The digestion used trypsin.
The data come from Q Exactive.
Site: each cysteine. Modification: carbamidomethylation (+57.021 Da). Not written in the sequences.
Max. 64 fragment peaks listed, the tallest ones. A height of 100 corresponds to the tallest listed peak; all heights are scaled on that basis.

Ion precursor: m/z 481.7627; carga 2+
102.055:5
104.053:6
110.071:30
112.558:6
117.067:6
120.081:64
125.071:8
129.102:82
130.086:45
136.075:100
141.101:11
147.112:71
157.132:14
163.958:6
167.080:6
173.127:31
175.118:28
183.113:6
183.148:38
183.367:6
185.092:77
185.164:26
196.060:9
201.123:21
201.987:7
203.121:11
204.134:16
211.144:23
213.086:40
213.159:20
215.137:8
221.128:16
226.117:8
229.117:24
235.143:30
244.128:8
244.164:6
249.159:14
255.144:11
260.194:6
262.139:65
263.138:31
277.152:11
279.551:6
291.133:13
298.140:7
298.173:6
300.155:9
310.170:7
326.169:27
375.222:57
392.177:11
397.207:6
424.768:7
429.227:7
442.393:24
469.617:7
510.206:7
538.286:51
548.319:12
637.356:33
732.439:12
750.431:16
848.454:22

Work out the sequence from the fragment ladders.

The precursor, m/z 481.7627 with charge state 2+, has neutral mass 961.511 Da.

In the y series, reading runs from the C-terminus and begins at water plus a proton (19.018):
y1 147.112: +128.094 = K
y2 262.139: +115.027 = D
y3 375.222: +113.083 = L/I
y4 538.286: +163.064 = Y
y5 637.356: +99.070 = V
y6 750.431: +113.075 = L/I
Going from the last y ion to the whole peptide (MH+): 212.09 = a gap (could be D + P, in either order)

b series (read from the N-terminus; start 1.007, a proton):
b2 213.086: +212.079 = a gap (could be D + P, in either order)
b3 326.169: +113.083 = L/I

These steps get as far as [212.079]LVYLDK, leaving the gaps open. Leu and Ile weigh the same, so both are written L.

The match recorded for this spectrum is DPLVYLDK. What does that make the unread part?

212.079 Da is DP, whose residues add up to 212.080.
Peptide mass: 961.512 Da (calculated).

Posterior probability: 0.99
Peak annotations:
ion	m/z
y1-H2O	129.10
y1-NH3	130.09
Imm-Y	136.08
y1	147.11
internal-PL-CO	183.15
a2	185.09
internal-LV-CO	185.16
internal-LD-CO	201.12
internal-PL	211.14
b2	213.09
internal-LV	213.16
internal-LD	229.12
internal-VY-CO	235.14
y2-H2O	244.13
internal-YL-CO	249.16
y2	262.14
internal-VY	263.14
internal-YL	277.15
a3	298.17
b3	326.17
y3	375.22
internal-YLD	392.18
y4	538.29
y5	637.36
y6	750.43